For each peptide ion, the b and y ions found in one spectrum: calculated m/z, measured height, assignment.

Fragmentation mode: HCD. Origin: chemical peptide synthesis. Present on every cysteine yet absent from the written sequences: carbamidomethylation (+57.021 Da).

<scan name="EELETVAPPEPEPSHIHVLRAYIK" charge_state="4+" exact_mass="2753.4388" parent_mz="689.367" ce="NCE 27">
<moz>147.113 259.092 372.177 478.617 500.309 501.219 553.982 602.267 625.380 629.348 661.699 668.896 685.378 701.335 717.422 763.482 772.372 830.470 869.425 894.991 943.518 992.044 999.610 1027.563 1112.694</moz>
<relInt>41 59 24 18 20 23 103 23 14 45 999 54 40 43 183 11 61 379 12 17 350 205 21 28 10</relInt>
<assignment>"y1" "b2" "b3" "y12³⁺" "y8²⁺" "b4" "y14³⁺" "b5" "y10²⁺" "y16³⁺" "y17³⁺" "y11²⁺" "y18³⁺" "b6" "y12²⁺" "y6" "b7" "y14²⁺" "b8" "y15²⁺" "y16²⁺" "y17²⁺" "y8" "y18²⁺" "y9"</assignment>
</scan>

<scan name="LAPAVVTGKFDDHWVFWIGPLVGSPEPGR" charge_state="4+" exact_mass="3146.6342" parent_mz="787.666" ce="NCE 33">
<moz>175.119 185.128 278.148 282.181 321.664 329.193 353.218 452.287 458.236 504.777 533.288 551.355 555.289 595.310 642.321 676.354 699.342 756.404 769.394 798.410 818.928 892.462 897.476 911.495 940.490 967.507 985.502 988.512 1008.547 1042.044 1065.569 1070.554 1175.623</moz>
<relInt>164 167 143 79 38 327 70 108 35 111 58 50 503 28 230 46 999 44 149 266 101 179 48 102 53 56 151 51 71 79 72 228 56</relInt>
<assignment>"y1" "b2" "y5²⁺" "b3" "y6²⁺" "y3" "b4" "b5" "y4" "y10²⁺" "y11²⁺" "b6" "y5" "b16³⁺" "y6" "b13²⁺" "y7" "y14²⁺" "b14²⁺" "y8" "b15²⁺" "b16²⁺" "b25³⁺" "y9" "b26³⁺" "y17²⁺" "b17²⁺" "y27³⁺" "y10" "b18²⁺" "y11" "b19²⁺" "b21²⁺"</assignment>
</scan>

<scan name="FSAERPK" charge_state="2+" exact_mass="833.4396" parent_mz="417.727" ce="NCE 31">
<moz>147.113 235.108 244.166 300.677 344.193 400.267 529.309 600.346 687.378</moz>
<relInt>246 188 137 40 156 90 163 825 999</relInt>
<assignment>"y1" "b2" "y2" "y5²⁺" "y6²⁺" "y3" "y4" "y5" "y6"</assignment>
</scan>

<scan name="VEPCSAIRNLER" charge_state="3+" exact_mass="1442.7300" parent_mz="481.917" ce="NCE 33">
<moz>175.119 229.118 304.162 400.741 417.246 436.259 479.775 531.289 559.790 608.317 672.838 687.390</moz>
<relInt>83 96 5 6 6 18 120 17 248 999 41 26</relInt>
<assignment>"y1" "b2" "y2" "y6²⁺" "y3" "y7²⁺" "y8²⁺" "y4" "y9²⁺" "y10²⁺" "y11²⁺" "y5"</assignment>
</scan>

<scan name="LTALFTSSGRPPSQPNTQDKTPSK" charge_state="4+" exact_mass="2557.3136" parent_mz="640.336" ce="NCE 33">
<moz>147.113 215.139 234.145 286.176 331.198 399.260 402.217 432.245 452.740 517.785 558.288 560.340 608.978 622.318 637.989 671.671 675.367 720.694 758.389 762.886 803.426 869.448 904.473 912.964 956.480 1007.003 1018.516 1080.538 1115.569</moz>
<relInt>211 613 93 602 746 105 25 230 81 25 477 240 93 110 233 349 164 236 61 197 115 230 260 370 999 847 73 321 267</relInt>
<assignment>"y1" "b2" "y2" "b3" "y3" "b4" "y7²⁺" "y4" "y8²⁺" "b10²⁺" "y10²⁺" "y5" "y17³⁺" "y11²⁺" "y18³⁺" "y19³⁺" "y6" "y20³⁺" "y21³⁺" "y14²⁺" "y7" "y16²⁺" "y8" "y17²⁺" "y18²⁺" "y19²⁺" "y9" "y20²⁺" "y10"</assignment>
</scan>

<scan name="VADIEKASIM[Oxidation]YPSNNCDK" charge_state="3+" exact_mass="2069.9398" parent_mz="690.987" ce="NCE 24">
<moz>147.113 171.113 262.140 286.140 399.224 417.674 422.170 464.261 499.206 528.266 536.213 537.779 572.724 619.310 629.266 650.256 656.361 711.353 727.398 737.288 772.348 814.430 825.396 834.341 836.869 893.411 927.515 950.924 986.443 997.404 1074.550 1144.440 1237.613 1257.524 1344.556 1415.593</moz>
<relInt>27 392 24 230 59 501 17 21 129 51 21 286 73 60 16 37 14 17 32 141 94 68 11 999 292 160 85 902 357 296 180 74 96 16 24 25</relInt>
<assignment>"y1" "b2" "y2" "b3" "b4" "y7²⁺" "y3" "b9²⁺" "y8²⁺" "b5" "y4" "b10²⁺" "y9²⁺" "b11²⁺" "y10²⁺" "y5" "b6" "b13²⁺" "b7" "y6" "y13²⁺" "b8" "b15²⁺" "y7" "y14²⁺" "y15²⁺" "b9" "y16²⁺" "y17²⁺" "y8" "b10" "y9" "b11" "y10" "y11" "y12"</assignment>
</scan>

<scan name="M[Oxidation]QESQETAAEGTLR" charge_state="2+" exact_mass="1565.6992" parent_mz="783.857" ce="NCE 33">
<moz>175.119 276.101 288.203 389.251 405.144 446.272 492.176 575.315 620.234 646.352 717.389 749.277 818.437 947.479 1075.538 1162.570 1291.612 1419.671</moz>
<relInt>301 699 102 60 501 470 117 307 57 420 472 50 743 594 415 999 662 38</relInt>
<assignment>"y1" "b2" "y2" "y3" "b3" "y4" "b4" "y5" "b5" "y6" "y7" "b6" "y8" "y9" "y10" "y11" "y12" "y13"</assignment>
</scan>